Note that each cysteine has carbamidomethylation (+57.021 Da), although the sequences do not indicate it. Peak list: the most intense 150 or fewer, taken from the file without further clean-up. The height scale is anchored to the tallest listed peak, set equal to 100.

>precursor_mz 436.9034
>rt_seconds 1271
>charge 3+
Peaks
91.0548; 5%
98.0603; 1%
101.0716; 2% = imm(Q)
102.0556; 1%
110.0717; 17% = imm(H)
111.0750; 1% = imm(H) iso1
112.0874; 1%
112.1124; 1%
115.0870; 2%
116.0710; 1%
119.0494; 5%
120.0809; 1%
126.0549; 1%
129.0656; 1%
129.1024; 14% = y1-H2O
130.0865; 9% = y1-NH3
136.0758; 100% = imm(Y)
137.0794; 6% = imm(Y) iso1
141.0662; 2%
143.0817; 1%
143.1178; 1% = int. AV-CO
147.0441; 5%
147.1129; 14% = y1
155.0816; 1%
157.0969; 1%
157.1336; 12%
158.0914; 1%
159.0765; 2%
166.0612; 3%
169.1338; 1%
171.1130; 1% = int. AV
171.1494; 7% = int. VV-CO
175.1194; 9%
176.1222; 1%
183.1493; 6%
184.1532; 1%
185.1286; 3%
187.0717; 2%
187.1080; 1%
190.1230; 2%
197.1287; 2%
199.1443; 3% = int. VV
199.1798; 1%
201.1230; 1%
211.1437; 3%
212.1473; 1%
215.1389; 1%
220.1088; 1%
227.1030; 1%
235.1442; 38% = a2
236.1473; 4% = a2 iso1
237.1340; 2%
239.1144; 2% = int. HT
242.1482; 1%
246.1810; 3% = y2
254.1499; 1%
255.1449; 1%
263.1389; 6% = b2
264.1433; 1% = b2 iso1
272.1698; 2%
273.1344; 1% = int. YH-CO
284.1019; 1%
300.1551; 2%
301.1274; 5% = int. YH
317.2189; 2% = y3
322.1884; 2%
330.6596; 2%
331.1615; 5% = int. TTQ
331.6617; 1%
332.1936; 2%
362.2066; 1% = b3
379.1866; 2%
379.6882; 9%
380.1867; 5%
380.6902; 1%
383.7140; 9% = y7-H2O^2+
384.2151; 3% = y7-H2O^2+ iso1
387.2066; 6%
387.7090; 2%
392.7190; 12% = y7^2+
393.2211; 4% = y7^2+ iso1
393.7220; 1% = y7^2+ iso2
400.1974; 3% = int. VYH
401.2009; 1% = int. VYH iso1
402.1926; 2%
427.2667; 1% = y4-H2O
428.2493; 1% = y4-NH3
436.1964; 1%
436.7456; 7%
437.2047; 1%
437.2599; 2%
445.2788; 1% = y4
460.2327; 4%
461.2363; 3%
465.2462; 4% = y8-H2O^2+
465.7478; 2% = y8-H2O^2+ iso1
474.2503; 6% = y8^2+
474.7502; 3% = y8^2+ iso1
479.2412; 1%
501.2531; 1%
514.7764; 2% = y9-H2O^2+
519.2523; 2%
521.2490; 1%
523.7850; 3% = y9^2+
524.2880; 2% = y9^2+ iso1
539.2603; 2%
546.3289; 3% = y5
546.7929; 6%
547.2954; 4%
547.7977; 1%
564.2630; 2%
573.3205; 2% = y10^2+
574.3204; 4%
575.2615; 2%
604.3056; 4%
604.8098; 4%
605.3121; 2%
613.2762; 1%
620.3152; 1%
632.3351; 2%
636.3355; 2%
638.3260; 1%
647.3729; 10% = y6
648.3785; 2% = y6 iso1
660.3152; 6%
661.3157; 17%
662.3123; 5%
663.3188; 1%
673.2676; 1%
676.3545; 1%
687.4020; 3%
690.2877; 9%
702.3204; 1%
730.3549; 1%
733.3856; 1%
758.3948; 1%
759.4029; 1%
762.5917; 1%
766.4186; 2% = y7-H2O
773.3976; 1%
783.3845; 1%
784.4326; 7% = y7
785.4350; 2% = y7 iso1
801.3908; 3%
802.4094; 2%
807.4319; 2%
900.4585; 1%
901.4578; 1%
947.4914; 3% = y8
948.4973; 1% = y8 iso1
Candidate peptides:
1. YVVYHTTQAVK (99%)
Mods: none
Error: +0.8 ppm
Matched intensity: 58%
Source protein: LysM domain protein (MXAN_3001, Q1D813)
Protein positions: 225-235
Species: Myxococcus xanthus

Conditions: Species of origin: Myxococcus xanthus DK 1622. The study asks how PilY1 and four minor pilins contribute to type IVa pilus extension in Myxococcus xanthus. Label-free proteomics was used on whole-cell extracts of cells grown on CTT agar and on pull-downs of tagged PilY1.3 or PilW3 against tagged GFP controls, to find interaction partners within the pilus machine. Sample details: strain: DK1622 derivative. The digest was prepared with trypsin. The experiment used Q Exactive as its mass spectrometer.